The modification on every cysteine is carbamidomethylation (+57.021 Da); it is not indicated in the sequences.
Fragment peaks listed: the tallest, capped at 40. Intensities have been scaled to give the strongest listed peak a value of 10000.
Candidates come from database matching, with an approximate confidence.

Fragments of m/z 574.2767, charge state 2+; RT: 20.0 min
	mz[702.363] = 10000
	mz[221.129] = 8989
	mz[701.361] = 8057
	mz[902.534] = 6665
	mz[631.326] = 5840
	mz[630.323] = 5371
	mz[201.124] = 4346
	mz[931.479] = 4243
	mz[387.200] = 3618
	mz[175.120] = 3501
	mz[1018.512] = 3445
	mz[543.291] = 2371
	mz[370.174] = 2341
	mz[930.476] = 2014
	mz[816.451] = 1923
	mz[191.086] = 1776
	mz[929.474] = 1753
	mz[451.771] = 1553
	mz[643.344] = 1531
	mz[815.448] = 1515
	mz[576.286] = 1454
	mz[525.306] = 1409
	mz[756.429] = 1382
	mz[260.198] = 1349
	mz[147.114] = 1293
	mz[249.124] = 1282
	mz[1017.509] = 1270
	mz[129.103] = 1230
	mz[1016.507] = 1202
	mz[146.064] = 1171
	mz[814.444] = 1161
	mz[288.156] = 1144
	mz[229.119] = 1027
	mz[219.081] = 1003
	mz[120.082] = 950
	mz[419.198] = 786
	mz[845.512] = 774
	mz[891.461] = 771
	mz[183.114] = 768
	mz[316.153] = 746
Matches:
* MSN[+0.9840]LASGVPDR 0.99
Mods: deamidation on N3; Chemical formula: C46H78N14O18S; Precursor error: +4.3 ppm; Intensity explained: 35%; Backbone bonds with an ion: 8 of 10; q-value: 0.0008; Measured neutral mass: 1146.539 Da; Stretches of unproven order: G7-V8, P9-D10
Fragment annotation: 175.120 y1, 191.086 a2, 219.081 b2, 316.153 int. SN[+0.9840]L, 370.174 y3-NH3, 387.200 y3, 543.291 y5, 630.323 y6, 701.361 y7, 814.444 y8, 929.474 y9, 930.476 y9 iso1, 1016.507 y10, 1017.509 y10 iso1

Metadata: Peptides were produced with trypsin as the protease. MS/MS on Orbitrap Fusion Lumos, fragmentation by HCD.